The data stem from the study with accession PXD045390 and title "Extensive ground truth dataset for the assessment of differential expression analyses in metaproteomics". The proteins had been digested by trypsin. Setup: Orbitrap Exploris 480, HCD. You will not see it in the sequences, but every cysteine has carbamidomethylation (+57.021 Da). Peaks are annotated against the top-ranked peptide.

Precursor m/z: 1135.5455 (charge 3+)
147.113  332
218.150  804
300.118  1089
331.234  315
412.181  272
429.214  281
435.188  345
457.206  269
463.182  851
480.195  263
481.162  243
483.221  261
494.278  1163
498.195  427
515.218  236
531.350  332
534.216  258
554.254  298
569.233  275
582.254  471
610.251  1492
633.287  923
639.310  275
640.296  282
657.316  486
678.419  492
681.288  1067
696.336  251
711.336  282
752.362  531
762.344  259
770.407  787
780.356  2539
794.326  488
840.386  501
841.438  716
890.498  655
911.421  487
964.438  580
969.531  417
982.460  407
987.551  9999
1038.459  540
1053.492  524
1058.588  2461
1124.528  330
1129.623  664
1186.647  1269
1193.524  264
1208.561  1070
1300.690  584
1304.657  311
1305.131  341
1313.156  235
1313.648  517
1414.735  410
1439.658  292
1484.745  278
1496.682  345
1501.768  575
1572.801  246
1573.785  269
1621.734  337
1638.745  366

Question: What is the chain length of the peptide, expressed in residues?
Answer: The peptide has 34 residues.

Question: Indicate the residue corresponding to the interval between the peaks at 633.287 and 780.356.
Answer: Taking the difference yields 147.069, in agreement with phenylalanine (F), residue mass 147.068.

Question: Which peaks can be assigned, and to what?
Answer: y1 +K (147.113); y2 +A (218.150); y3 +I (331.234); y5 +SL (531.350); y6 +F (678.419); y8 +PD (890.498); y9 +P (987.551); y9++ (494.278); y10 +A (1058.588); y11 +A (1129.623); y12 +G (1186.647); y13 +N (1300.690); y14 +N (1414.735); y15 +S (1501.768); y16 +A (1572.801); y27++ (1313.156); b6 (633.287); b7 +F (780.356); b9 +PS (964.438); b11 +PF (1208.561); y9-H2O (969.531); y15-NH3 (1484.745); b7-H2O (762.344); a7 (752.362); internal PSD (300.118); internal PNAE (412.181); internal FPSP (429.214); internal PPDF (457.206); internal PSDY (463.182); internal PNAEA (483.221); internal PNAEAA (554.254); internal PSDYF (610.251); y27++ isotope (1313.648)

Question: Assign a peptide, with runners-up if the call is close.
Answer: AVPSDYFPSPFPNAEAAAASNNGAAPPDFSLIAK (good, 90%)

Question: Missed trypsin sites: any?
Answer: None were missed.